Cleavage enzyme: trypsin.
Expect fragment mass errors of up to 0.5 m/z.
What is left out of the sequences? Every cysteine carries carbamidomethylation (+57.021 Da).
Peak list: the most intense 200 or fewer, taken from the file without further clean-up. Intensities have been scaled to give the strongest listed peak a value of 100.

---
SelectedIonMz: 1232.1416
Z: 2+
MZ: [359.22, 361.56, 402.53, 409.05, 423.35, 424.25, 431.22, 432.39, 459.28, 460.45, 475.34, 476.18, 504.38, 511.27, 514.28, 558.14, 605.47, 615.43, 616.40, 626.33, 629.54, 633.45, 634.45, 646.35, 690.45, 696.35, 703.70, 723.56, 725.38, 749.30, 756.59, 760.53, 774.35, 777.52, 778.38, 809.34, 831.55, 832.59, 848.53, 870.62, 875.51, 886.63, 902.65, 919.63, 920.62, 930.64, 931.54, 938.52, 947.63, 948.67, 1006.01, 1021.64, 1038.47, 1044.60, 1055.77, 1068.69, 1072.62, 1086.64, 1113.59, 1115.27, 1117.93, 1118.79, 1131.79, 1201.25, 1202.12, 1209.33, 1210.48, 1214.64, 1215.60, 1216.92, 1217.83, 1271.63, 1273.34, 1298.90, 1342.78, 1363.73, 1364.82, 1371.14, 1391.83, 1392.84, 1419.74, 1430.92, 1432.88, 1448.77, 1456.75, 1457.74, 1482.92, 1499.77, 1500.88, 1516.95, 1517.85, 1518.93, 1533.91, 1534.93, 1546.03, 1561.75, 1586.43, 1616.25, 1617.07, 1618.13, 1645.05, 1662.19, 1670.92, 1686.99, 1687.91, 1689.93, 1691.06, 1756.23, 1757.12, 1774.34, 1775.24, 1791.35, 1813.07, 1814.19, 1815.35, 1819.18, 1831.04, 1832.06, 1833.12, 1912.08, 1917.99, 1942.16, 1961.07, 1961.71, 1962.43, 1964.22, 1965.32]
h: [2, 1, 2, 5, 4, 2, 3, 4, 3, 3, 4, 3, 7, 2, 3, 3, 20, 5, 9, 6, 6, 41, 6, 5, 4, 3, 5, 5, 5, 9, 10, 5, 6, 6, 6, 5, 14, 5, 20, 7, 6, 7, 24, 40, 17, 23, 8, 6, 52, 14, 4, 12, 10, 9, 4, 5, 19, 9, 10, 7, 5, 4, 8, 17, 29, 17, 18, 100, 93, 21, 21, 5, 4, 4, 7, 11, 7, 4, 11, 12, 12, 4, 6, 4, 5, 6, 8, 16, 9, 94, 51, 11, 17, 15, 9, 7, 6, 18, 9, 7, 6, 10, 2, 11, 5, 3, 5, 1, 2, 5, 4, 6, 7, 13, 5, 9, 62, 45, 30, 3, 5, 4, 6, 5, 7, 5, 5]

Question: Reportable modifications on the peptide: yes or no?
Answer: No, nothing to report.

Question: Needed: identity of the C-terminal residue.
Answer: Arginine (R).

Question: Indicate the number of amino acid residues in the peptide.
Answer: Number of residues: 24.

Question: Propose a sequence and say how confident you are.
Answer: RTFVEGSAVPSLFGIQQGASGQAR
Reliability: high, 99%

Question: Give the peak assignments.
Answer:
- 431.22: y(4)+
- 504.38: b(4)+
- 605.47: a(5)+
- 615.43: b(5)-H2O+
- 616.40: b(5)-NH3+
- 633.45: b(5)+
- 634.45: b(5)+ isotope
- 646.35: y(7)+
- 690.45: b(6)+
- 760.53: b(7)-NH3+
- 774.35: y(8)+
- 777.52: b(7)+
- 831.55: b(8)-NH3+
- 832.59: b(8)-NH3+ isotope
- 848.53: b(8)+
- 902.65: y(9)+
- 919.63: a(9)+
- 930.64: b(9)-NH3+
- 931.54: b(9)-NH3+ isotope
- 947.63: b(9)+
- 948.67: b(9)+ isotope
- 1044.60: b(10)+
- 1072.62: y(11)+
- 1113.59: b(11)-H2O+
- 1131.79: b(11)+
- 1391.83: b(13)+
- 1392.84: b(13)+ isotope
- 1419.74: y(14)+
- 1430.92: b(14)-H2O+
- 1448.77: b(14)+
- 1516.95: y(15)+
- 1517.85: y(15)+ isotope
- 1533.91: a(15)+
- 1686.99: y(17)+
- 1687.91: y(17)+ isotope
- 1689.93: b(16)+
- 1813.07: y(19)-H2O+
- 1831.04: y(19)+
- 1832.06: y(19)+ isotope
- 1942.16: y(20)-H2O+

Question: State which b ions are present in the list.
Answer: b4, b5, b6, b7, b8, b9, b10, b11, b13, b14 and b16.

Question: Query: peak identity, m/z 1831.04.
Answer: It is y(19)+ at m/z 1831.04: the last 19 residues (GSAVPSLFGIQQGASGQAR), charge 1+.

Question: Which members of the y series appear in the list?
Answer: y4, y7, y8, y9, y11, y14, y15, y17 and y19.